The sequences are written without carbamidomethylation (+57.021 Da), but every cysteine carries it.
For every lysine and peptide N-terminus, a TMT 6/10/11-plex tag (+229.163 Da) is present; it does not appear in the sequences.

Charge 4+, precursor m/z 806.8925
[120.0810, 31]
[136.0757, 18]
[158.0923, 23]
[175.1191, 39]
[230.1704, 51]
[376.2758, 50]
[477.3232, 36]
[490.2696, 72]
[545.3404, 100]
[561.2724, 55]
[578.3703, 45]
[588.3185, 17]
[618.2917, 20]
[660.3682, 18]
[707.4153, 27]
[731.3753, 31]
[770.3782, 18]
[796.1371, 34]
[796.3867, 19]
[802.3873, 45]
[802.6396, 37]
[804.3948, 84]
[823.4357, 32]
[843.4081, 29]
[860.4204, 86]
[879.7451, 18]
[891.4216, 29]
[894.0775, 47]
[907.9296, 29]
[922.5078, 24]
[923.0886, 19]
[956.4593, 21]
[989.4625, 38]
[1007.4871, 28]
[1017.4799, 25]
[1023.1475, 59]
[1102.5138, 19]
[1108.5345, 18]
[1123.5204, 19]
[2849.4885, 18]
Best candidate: ETQTDSISRYETSSTSAGDRYDSLLGR (confidence 0.90)
Formula: C130[13C]4H215N38[15N]O53 | Calculated monoisotopic mass: 3223.5432 Da | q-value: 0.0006 | Measured neutral mass: 3223.541 Da | Order not fixed by the main ion series: E1-Q3, T4-D5, I7-R9, Y10-E11, T12-S14, T15-D19, L24-G26
Peak identities: 545.3404 is y5 | 804.3948 is b5 | 490.2696 is y8^2+ | 230.1704 is whole tag | 894.0775 is b22^3+ | 802.3873 is precursor-H2O^4+ | 175.1191 is y1 | 989.4625 is y18^2+ | 802.6396 is precursor-NH3^4+ | 823.4357 is y7 | 843.4081 is y16^2+ | 891.4216 is b6 | 907.9296 is b14^2+ | 1017.4799 is b26^3+ | 158.0923 is y1-NH3 | 1123.5204 is b19^2+ | 923.0886 is b23^3+ | 1102.5138 is y20-NH3^2+ | 770.3782 is b11^2+ | 136.0757 is imm Y | 879.7451 is y24^3+ | 660.3682 is y6 | 588.3185 is b3

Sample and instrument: The sample material stems from Homo sapiens. Sample conditions: material: lung tissue; clinical group: never-smoker lung adenocarcinoma without EGFR or ALK alteration; extract: tryptic peptides, high-pH reversed-phase fraction, global proteome; fraction: 14. The protease here was trypsin. The spectra come from Q Exactive, and fragmentation was by HCD.